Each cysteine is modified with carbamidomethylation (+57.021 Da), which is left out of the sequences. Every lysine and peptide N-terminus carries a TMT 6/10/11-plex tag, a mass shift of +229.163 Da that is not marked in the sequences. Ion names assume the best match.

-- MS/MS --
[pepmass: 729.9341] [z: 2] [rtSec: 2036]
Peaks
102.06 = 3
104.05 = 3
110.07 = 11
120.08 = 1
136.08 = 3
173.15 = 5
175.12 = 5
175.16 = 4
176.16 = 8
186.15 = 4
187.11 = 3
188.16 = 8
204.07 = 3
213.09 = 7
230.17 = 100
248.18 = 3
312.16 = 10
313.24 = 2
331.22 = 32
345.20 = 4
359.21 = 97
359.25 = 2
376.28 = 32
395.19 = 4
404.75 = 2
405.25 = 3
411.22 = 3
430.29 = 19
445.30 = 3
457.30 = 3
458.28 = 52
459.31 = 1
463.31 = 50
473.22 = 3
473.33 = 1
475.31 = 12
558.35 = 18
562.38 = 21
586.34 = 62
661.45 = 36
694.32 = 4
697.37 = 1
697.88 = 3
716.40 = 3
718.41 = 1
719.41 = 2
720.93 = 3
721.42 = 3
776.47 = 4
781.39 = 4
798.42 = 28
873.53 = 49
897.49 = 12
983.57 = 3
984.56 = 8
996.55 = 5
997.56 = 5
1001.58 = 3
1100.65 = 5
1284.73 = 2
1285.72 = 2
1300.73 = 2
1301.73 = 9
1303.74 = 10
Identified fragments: 376.28 is y_1 +K, 463.31 is y_2 +S, 562.38 is y_3 +V, 661.45 is y_4 +V, 776.47 is y_5 +D, 873.53 is y_6 +P, 1001.58 is y_7 +Q, 1100.65 is y_8 +V, 359.21 is b_1 +E, 458.28 is b_2 +V, 586.34 is b_3 +Q, 798.42 is b_5 +PD, 897.49 is b_6 +V, 996.55 is b_7 +V, 359.25 is y_1-NH3, 445.30 is y_2-H2O, 983.57 is y_7-H2O, 984.56 is y_7-NH3, 781.39 is b_5-NH3, 331.22 is a_1, 430.29 is a_2, 558.35 is a_3, 720.93 is parent-H2O++, 721.42 is parent-NH3++, 187.11 is internal VS, 213.09 is internal PD, 312.16 is internal PDV, 411.22 is internal PDVV, 102.06 is imm E, 230.17 is tag ion, 997.56 is b_7 isotope
Candidates, best first:
1) EVQPDVVSK [99%]
Modifications: only the fixed ones; Molecular formula: C59[13C]8H113N13[15N]2O20; Theoretical neutral mass: 1457.8495 Da; Error: +2.8 ppm; Intensity explained: 83%; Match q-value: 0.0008; Source protein: Lipoyl synthase, mitochondrial (Lias, Q99M04); Measured neutral mass: 1457.854 Da

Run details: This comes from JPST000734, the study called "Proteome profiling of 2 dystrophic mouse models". The sample was taken from Mus musculus. Digestion of the proteins employed trypsin. The peptide ions were fragmented by HCD; the mass spectrometer was Q Exactive.